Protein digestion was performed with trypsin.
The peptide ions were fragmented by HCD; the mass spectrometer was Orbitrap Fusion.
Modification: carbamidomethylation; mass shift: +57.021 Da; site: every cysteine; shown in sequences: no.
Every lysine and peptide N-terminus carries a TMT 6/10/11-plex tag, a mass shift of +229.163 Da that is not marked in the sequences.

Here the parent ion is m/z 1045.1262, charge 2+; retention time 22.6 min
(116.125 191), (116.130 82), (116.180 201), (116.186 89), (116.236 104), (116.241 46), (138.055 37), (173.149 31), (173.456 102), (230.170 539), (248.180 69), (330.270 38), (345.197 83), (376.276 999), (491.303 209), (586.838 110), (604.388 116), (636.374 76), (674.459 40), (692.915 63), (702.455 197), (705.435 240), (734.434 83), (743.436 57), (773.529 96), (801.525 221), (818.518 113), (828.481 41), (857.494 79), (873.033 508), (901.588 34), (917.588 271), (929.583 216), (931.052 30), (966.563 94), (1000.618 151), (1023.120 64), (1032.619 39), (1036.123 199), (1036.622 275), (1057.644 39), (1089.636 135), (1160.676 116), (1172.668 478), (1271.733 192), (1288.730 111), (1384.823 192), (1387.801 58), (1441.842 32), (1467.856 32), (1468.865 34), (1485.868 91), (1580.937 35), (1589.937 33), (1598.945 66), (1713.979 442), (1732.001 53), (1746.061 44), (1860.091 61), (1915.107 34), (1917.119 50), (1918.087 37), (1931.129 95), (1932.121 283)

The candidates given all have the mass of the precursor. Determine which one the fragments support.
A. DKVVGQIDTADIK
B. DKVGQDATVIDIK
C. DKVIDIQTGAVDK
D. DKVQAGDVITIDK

D - DKVQAGDVITIDK.

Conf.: 99%
Annotated peaks: 230.170 cleaved tag | 345.197 b1 | 376.276 y1 | 491.303 y2 | 586.838 b7 2+ | 604.388 y3 | 636.374 b8 2+ | 674.459 a2 | 692.915 b9 2+ | 702.455 b2 | 705.435 y4 | 734.434 b10-H2O 2+ | 743.436 b10 2+ | 773.529 a3 | 801.525 b3 | 818.518 y5 | 857.494 b12 2+ | 873.033 y12 2+ | 901.588 a4 | 917.588 y6 | 929.583 b4 | 1000.618 b5 | 1032.619 y7 | 1036.123 parent-H2O 2+ | 1036.622 parent-NH3 2+ | 1057.644 b6 | 1089.636 y8 | 1160.676 y9 | 1172.668 b7 | 1271.733 b8 | 1288.730 y10 | 1384.823 b9 | 1387.801 y11 | 1467.856 b10-H2O | 1468.865 b10-H2O isotope | 1485.868 b10 | 1580.937 b11-H2O | 1598.945 b11 | 1713.979 b12